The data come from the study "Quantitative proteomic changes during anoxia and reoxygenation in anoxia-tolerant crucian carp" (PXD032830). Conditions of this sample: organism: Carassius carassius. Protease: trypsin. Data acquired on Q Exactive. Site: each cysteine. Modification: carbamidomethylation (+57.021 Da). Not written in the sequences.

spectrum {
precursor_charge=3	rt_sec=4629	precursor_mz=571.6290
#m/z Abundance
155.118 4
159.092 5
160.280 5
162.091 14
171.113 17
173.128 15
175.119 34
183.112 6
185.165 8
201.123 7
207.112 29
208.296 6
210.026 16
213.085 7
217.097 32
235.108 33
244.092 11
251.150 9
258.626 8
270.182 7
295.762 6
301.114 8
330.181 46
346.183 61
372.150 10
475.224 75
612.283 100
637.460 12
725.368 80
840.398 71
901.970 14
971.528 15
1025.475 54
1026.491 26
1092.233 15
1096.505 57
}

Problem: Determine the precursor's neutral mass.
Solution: 1711.865 Da. Working: subtract the proton mass 1.00728 from the m/z, then multiply by 3.

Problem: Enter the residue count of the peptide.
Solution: 16 residues.

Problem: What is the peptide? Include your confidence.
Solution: FSLVGIAGQDLHEGNR
Estimated confidence: confident, 99%

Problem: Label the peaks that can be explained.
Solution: 612.283 = y5; 725.368 = y6; 475.224 = y4; 840.398 = y7; 346.183 = y3; 1096.505 = y10; 1025.475 = y9; 330.181 = b3-18; 175.119 = y1; 235.108 = b2; 217.097 = b2-18; 207.112 = a2; 171.113 = GI internal; 173.128 = SL-28 internal; 244.092 = QD internal; 372.150 = AGQD internal; 251.150 = LH internal; 301.114 = GQD internal; 201.123 = SL internal; 270.182 = LVG internal; 183.112 = SL-18 internal

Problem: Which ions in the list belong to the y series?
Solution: y1, y3, y4, y5, y6, y7, y9 and y10.